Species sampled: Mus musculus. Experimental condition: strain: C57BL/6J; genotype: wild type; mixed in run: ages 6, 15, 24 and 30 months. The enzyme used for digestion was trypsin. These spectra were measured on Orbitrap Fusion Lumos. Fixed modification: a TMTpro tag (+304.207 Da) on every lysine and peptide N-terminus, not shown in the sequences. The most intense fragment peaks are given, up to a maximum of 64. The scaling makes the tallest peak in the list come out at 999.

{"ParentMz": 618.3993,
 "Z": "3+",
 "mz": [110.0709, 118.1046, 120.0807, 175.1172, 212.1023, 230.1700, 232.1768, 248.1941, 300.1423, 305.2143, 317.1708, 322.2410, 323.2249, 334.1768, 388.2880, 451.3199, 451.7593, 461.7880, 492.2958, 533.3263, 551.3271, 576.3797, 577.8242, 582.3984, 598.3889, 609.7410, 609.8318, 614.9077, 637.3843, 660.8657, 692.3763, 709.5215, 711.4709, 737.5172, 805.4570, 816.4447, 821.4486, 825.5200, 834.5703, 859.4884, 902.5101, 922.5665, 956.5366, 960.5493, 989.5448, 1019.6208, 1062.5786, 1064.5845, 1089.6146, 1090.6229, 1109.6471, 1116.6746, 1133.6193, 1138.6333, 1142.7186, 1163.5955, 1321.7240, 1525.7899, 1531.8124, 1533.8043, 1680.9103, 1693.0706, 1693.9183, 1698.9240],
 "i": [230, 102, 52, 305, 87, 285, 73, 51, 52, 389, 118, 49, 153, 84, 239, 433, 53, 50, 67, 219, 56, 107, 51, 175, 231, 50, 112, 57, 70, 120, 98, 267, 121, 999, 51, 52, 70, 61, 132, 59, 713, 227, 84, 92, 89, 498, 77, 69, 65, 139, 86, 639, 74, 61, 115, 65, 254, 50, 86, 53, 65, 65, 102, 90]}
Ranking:
1. KPPPNLFK - very high
Mods: only the fixed ones
Theoretical neutral mass: 1852.1756 Da
Precursor mass error: +0.2 ppm
Matched intensity: 43%
Bonds covered: 7 of 7
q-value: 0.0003
Precursor neutral mass: 1852.176 Da
Residues the ladder does not order: none
What each peak is: 120.0807: immonium F; 305.2143: tag ion; 451.3199: y1; 461.7880: y5^2; 598.3889: y2; 709.5215: a1; 711.4709: y3; 737.5172: b1; 825.5200: y4; 834.5703: b2; 922.5665: y5; 1019.6208: y6; 1116.6746: y7; 1142.7186: b5